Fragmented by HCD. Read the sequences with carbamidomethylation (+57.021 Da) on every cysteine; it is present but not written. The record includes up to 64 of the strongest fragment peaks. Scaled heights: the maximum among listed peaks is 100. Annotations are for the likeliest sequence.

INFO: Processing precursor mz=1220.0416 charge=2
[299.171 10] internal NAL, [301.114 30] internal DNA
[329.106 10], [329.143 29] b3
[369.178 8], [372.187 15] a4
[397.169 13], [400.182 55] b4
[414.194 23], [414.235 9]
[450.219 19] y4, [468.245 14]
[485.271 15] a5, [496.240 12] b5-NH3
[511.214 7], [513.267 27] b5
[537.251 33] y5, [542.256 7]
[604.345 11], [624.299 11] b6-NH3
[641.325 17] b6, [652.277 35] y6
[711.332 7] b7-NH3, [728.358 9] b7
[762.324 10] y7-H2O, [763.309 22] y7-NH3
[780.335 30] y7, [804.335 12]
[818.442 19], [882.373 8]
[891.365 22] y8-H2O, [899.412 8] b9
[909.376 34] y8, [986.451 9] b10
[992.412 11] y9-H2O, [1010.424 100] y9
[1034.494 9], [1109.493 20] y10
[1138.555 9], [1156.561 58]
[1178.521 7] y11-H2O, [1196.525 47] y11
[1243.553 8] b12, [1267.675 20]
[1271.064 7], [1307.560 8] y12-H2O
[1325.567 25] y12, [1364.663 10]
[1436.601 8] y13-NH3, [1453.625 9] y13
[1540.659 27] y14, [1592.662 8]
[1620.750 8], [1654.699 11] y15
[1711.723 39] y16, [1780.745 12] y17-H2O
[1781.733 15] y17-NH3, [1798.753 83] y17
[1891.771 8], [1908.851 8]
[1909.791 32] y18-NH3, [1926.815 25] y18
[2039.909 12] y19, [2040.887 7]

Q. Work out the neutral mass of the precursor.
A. The calculation (m/z − 1.00728) × 2 returns 2438.069 Da.

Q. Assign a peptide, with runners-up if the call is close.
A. VDNALQSGNSQESVTEQDSKDST
Estimated confidence: 99%

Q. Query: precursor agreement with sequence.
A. The theoretical value, m/z 1220.0413, yields a relative error of +0.2 ppm.

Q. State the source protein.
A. Immunoglobulin kappa constant (IGKC, P01834), residues 43 to 65 (other genes whose proteins hold it: 1).

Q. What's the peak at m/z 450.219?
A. m/z 450.219, ion y4, the last 4 residues (KDST), charge 1+.